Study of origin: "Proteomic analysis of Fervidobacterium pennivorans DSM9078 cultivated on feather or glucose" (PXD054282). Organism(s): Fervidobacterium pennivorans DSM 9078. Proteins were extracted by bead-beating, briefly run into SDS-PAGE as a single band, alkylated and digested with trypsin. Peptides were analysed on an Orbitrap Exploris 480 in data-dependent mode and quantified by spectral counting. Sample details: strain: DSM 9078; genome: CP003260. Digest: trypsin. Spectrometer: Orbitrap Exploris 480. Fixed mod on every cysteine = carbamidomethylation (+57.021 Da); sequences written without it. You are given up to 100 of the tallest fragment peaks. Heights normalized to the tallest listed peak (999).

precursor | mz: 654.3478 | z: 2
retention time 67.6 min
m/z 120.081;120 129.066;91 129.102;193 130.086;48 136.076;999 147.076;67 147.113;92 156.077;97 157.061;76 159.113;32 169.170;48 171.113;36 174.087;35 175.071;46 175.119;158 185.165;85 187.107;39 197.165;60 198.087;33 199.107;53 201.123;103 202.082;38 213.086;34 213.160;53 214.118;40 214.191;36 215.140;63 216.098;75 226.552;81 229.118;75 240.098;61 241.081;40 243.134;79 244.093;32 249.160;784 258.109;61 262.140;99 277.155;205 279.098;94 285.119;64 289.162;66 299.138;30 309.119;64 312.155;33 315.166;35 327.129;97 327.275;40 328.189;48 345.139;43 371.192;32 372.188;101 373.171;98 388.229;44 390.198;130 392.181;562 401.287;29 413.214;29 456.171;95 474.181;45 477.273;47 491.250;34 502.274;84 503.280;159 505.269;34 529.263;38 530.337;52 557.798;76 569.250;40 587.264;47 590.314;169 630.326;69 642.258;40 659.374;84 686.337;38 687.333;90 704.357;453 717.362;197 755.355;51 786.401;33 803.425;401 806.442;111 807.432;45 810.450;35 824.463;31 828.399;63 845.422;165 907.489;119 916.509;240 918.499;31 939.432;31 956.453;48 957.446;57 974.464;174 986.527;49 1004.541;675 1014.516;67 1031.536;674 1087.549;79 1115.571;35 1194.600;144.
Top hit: LYDLVNSLQDK (confidence 0.50) / LYDLVNSIQDK (confidence 0.50)
Observed mass: 1306.681 Da
Annotated peaks for the leading candidate: y1-H2O (129.102), y1-NH3 (130.086), imm(Y) (136.076), y1 (147.113), int(NS-CO) (174.087), int(LV-CO) (185.165), int(SL) (201.123), int(NS) (202.082), int(LV) (213.160), int(VN) (214.118), int(QD-CO) (216.098), int(DL) (229.118), int(QD) (244.093), a2 (249.160), y2 (262.140), b2 (277.155), int(YD) (279.098), int(NSL) (315.166), int(DLV) (328.189), y3-H2O (372.188), y3-NH3 (373.171), y3 (390.198), b3 (392.181), a4 (477.273), int(YDLV) (491.250), y4 (503.280), b4 (505.269), y5 (590.314), y6-NH3 (687.333), y6 (704.357), y7-NH3 (786.401), y7 (803.425), y8 (916.509), b8 (918.499), y9-NH3 (1014.516), y9 (1031.536), y10 (1194.600)
Probably co-isolated: ESQEIVSVIEQSQNVNR (3+), giving y1 (175.119), y2 (289.162), b3 (345.139), y3 (388.229), b4 (474.181), y4 (502.274), b5 (587.264), b6 (686.337), y6 (717.362), y7 (845.422), y8 (974.464), y9 (1087.549)